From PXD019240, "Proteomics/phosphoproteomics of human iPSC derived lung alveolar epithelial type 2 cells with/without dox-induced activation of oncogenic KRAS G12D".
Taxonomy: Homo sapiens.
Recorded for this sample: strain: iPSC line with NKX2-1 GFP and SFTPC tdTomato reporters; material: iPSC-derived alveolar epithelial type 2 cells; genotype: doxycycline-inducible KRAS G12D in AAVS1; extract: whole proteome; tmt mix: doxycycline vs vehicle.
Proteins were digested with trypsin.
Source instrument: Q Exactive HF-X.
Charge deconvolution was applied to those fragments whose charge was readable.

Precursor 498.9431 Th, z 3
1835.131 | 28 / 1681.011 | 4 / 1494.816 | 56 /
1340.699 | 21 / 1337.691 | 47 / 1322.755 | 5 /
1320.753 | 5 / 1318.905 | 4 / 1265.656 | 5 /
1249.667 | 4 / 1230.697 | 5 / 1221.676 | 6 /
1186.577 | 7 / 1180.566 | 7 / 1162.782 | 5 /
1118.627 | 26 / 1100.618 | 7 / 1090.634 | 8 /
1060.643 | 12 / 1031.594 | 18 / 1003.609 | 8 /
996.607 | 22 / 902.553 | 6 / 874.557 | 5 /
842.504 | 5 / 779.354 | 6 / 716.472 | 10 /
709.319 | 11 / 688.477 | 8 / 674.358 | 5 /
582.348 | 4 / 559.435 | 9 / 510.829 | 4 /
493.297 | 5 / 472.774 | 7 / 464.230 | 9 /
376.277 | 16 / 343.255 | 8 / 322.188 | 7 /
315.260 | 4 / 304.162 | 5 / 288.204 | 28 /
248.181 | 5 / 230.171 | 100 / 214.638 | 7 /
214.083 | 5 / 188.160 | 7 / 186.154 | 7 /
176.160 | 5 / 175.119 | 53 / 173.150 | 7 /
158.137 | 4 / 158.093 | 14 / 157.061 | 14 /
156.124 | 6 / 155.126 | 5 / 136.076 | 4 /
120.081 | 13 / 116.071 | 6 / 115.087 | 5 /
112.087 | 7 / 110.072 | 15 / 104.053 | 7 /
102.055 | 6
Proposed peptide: (tmt)-K(tmt)EWESMAR
Match probability: 99%
Chemical formula: C60[13C]8H109N15[15N]2O18S; Calculated mass: 1493.8066 Da; Intensity explained: 47%; Bond coverage: 6 of 7; Source protein: RNA exonuclease 4 (REXO4, Q9GZR2); Taxon: Homo sapiens; Observed mass: 1493.807 Da
Peak labels:
1835.131 | 28 <unassigned> / 1681.011 | 4 <unassigned> / 1494.816 | 56 <p> /
1340.699 | 21 <unassigned> / 1337.691 | 47 <unassigned> / 1322.755 | 5 <unassigned> /
1320.753 | 5 <unassigned> / 1318.905 | 4 <unassigned> / 1265.656 | 5 <unassigned> /
1249.667 | 4 <b6> / 1230.697 | 5 <unassigned> / 1221.676 | 6 <a6> /
1186.577 | 7 <unassigned> / 1180.566 | 7 <unassigned> / 1162.782 | 5 <unassigned> /
1118.627 | 26 <b5> / 1100.618 | 7 <b5-18> / 1090.634 | 8 <a5> /
1060.643 | 12 <unassigned> / 1031.594 | 18 <b4> / 1003.609 | 8 <unassigned> /
996.607 | 22 <unassigned> / 902.553 | 6 <b3> / 874.557 | 5 <a3> /
842.504 | 5 <unassigned> / 779.354 | 6 <y6> / 716.472 | 10 <b2> /
709.319 | 11 <unassigned> / 688.477 | 8 <a2> / 674.358 | 5 <unassigned> /
582.348 | 4 <unassigned> / 559.435 | 9 <a1> / 510.829 | 4 <unassigned> /
493.297 | 5 <unassigned> / 472.774 | 7 <unassigned> / 464.230 | 9 <y4> /
376.277 | 16 <unassigned> / 343.255 | 8 <unassigned> / 322.188 | 7 <unassigned> /
315.260 | 4 <unassigned> / 304.162 | 5 <unassigned> / 288.204 | 28 <unassigned> /
248.181 | 5 <unassigned> / 230.171 | 100 <whole tag> / 214.638 | 7 <unassigned> /
214.083 | 5 <unassigned> / 188.160 | 7 <unassigned> / 186.154 | 7 <unassigned> /
176.160 | 5 <unassigned> / 175.119 | 53 <y1> / 173.150 | 7 <unassigned> /
158.137 | 4 <unassigned> / 158.093 | 14 <y1-17> / 157.061 | 14 <unassigned> /
156.124 | 6 <unassigned> / 155.126 | 5 <unassigned> / 136.076 | 4 <unassigned> /
120.081 | 13 <unassigned> / 116.071 | 6 <unassigned> / 115.087 | 5 <unassigned> /
112.087 | 7 <immonium R-17> / 110.072 | 15 <unassigned> / 104.053 | 7 <immonium M> /
102.055 | 6 <immonium E>